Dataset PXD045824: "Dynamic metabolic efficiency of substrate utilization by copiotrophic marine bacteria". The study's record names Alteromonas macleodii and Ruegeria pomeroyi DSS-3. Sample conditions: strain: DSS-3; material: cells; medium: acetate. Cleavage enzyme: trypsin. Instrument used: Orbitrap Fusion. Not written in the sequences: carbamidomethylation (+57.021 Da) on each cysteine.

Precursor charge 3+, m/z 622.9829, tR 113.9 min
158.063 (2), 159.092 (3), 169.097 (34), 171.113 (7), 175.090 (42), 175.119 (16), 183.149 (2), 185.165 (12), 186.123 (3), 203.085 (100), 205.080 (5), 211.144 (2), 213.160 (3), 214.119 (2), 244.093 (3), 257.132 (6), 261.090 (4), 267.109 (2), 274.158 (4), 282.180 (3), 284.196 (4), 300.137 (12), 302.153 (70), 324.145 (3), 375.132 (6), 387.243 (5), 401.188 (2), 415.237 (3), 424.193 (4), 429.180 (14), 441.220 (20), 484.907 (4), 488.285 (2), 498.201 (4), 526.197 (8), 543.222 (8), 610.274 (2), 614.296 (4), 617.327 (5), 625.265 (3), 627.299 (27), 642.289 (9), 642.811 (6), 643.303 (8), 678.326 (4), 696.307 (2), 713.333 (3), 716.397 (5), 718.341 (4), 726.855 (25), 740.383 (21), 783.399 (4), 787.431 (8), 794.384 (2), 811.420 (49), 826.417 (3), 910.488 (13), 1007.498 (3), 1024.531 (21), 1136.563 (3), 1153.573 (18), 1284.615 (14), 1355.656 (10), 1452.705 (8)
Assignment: MAVIPAMENVALWHER
Confidence: secure, 99%
Molecular formula: C83H131N23O22S2; Theoretical neutral mass: 1865.9280 Da; Precursor error: -0.6 ppm; Intensity explained: 89%; Cleavages seen: 13 of 15; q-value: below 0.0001; From protein: Adenylosuccinate lyase (purB, Q5LR27); Residues: 289-304; Organism: Ruegeria pomeroyi; Precursor neutral mass: 1865.927 Da; Order not fixed by the main ion series: M1-A2, H14-E15
Peak assignments: {"159.092": "imm. W", "169.097": "int. PA", "171.113": "int. AV", "175.090": "a2", "175.119": "y1", "183.149": "int. IP-CO", "185.165": "int. VI-CO", "186.123": "int. NV-CO", "203.085": "b2", "211.144": "int. IP", "213.160": "int. VI", "214.119": "int. NV", "244.093": "int. EN", "261.090": "int. ME", "267.109": "int. HE", "274.158": "a3", "282.180": "int. IPA", "284.196": "int. AVI", "300.137": "int. PAM", "302.153": "b3", "324.145": "int. WH", "375.132": "int. MEN", "387.243": "a4", "415.237": "b4", "424.193": "y3-NH3", "429.180": "int. PAME", "441.220": "y3", "543.222": "int. PAMEN", "610.274": "y4-NH3", "627.299": "y4", "642.289": "int. PAMENV", "642.811": "y10++", "678.326": "y11++", "718.341": "y12-NH3++", "726.855": "y12++", "740.383": "y5", "783.399": "y13++", "811.420": "y6", "910.488": "y7", "1007.498": "y8-NH3", "1024.531": "y8", "1153.573": "y9", "1284.615": "y10", "1355.656": "y11", "1452.705": "y12"}